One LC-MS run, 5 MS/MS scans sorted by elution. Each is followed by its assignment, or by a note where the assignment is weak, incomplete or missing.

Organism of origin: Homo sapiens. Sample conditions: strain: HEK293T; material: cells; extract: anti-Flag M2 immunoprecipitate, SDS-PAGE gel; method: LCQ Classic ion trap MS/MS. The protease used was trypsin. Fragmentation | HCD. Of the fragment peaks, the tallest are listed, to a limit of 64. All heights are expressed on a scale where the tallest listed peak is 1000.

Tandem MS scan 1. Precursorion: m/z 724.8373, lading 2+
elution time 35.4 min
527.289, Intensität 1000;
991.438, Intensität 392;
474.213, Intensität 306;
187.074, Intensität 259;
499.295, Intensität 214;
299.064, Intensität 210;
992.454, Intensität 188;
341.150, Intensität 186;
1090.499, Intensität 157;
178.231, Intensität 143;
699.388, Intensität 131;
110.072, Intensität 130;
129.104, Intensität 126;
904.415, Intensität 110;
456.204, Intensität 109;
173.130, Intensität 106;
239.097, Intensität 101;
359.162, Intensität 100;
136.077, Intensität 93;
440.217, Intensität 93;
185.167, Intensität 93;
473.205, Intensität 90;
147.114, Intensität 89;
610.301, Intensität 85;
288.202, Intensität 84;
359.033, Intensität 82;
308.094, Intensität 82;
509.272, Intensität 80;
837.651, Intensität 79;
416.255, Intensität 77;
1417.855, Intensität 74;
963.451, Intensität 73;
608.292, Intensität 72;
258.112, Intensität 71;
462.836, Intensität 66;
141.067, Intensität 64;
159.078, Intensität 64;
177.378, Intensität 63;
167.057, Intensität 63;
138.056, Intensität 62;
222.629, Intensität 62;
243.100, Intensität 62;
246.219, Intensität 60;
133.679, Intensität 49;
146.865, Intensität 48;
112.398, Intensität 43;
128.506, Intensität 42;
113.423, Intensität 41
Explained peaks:
mz,ion
129.104,y1-H2O
147.114,y1
159.078,a2
187.074,b2
258.112,b3
341.150,b4-H2O
359.162,b4
440.217,b5-H2O
509.272,y5-H2O
527.289,y5
904.415,y8
Candidate sequences: {"GEATVSFDDPPS[+27.9949]AK": "85%"}
Formula: C62H93N15O25

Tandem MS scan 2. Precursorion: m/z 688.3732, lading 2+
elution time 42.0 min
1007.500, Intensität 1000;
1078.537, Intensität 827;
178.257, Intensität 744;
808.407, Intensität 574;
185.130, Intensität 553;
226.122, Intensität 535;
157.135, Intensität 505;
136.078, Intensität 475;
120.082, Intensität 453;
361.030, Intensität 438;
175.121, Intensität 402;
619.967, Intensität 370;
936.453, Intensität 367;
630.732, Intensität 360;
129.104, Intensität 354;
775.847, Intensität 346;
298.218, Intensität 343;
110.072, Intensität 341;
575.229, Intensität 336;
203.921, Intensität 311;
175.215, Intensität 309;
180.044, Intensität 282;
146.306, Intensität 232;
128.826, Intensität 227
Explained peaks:
mz,ion
136.078,imm. Y
157.135,a2
175.121,y1
185.130,b2
298.218,b3
808.407,y7
936.453,y8
1007.500,y9
1078.537,y10
Candidate sequences: {"ALIAAQYS[+27.9949]GAQVR": "80%"}

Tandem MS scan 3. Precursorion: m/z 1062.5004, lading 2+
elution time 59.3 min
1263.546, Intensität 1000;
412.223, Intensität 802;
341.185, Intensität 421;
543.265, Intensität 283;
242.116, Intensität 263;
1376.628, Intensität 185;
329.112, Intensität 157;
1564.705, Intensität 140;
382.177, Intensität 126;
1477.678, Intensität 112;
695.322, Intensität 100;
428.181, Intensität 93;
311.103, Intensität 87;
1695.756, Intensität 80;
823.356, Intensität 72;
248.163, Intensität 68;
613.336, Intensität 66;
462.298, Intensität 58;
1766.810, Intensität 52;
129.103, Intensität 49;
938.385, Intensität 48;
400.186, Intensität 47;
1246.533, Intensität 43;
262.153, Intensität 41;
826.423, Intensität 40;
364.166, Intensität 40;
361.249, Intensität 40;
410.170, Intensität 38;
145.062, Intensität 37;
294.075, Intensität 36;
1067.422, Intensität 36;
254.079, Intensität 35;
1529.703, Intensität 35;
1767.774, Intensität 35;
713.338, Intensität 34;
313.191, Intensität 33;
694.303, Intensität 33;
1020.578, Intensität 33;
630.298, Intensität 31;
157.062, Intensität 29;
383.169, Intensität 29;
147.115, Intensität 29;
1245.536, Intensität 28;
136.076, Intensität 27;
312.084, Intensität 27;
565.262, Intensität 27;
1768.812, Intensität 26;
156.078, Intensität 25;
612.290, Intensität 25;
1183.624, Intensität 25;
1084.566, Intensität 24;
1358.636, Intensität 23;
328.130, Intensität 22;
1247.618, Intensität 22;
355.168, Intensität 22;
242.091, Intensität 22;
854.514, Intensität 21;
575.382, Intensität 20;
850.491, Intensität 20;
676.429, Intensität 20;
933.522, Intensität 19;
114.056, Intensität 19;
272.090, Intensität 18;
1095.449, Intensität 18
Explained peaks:
mz,ion
129.103,y1-H2O
136.076,imm. Y
147.115,y1
248.163,y2
361.249,y3
462.298,y4
575.382,y5
676.429,y6
850.491,y8
1084.566,y10
1247.618,y11
Candidate sequences: {"DQDSKDSTYSM[+15.9949]SSTLTLTK": "90%"}
Formula: C86H142N22O38S

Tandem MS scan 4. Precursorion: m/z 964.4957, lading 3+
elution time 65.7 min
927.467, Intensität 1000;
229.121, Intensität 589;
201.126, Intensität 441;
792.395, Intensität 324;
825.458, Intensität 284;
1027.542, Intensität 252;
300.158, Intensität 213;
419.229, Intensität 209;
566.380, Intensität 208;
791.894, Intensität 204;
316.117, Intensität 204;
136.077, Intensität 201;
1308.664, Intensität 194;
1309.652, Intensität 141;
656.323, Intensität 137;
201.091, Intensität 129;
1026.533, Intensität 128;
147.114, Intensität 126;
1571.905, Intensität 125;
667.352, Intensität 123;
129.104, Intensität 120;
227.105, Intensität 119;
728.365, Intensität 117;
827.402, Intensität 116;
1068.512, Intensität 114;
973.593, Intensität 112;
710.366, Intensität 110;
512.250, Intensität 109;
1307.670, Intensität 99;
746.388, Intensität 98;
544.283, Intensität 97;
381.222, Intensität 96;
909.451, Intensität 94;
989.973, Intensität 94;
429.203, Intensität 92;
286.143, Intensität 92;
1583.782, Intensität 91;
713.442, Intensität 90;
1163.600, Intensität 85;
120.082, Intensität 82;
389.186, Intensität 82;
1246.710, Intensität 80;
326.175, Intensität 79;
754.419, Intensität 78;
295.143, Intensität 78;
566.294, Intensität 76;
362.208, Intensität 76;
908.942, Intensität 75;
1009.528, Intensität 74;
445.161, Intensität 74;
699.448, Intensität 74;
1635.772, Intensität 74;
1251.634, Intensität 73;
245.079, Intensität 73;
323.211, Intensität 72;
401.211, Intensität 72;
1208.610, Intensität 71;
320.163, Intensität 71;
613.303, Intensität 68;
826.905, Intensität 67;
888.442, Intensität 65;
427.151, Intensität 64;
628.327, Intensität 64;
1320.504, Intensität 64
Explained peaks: none
Candidate sequences: none found

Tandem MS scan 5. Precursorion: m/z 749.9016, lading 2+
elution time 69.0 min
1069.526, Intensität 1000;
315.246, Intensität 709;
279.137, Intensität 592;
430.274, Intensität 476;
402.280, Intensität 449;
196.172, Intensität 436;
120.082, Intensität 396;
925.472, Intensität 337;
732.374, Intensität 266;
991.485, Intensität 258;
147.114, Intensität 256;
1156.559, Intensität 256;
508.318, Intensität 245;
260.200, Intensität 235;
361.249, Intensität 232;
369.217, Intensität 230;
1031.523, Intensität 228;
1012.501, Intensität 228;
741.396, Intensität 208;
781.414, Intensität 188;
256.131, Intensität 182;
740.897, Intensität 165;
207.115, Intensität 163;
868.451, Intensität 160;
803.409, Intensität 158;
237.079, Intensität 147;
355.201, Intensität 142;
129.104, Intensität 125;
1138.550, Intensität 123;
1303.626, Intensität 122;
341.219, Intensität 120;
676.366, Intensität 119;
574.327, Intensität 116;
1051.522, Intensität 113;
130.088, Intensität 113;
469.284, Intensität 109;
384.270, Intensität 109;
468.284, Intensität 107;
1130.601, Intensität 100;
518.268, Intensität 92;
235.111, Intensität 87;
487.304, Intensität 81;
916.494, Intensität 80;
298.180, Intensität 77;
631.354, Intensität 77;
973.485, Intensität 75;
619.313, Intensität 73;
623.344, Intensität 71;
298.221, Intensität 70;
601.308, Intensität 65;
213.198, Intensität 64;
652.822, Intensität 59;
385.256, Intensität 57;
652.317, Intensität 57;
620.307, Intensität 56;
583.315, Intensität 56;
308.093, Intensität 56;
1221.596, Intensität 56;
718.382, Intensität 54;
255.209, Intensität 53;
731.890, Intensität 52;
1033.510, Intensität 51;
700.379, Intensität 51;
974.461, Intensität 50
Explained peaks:
mz,ion
256.131,b2
341.219,a3
369.217,b3
468.284,b4
583.315,b5
732.374,y7
740.897,precursor-H2O++
741.396,precursor-NH3++
803.409,y8
916.494,y9
1031.523,y10
1130.601,y11
Candidate sequences: {"[+27.9949]-LNLVDLAGSENIGR": "40%"}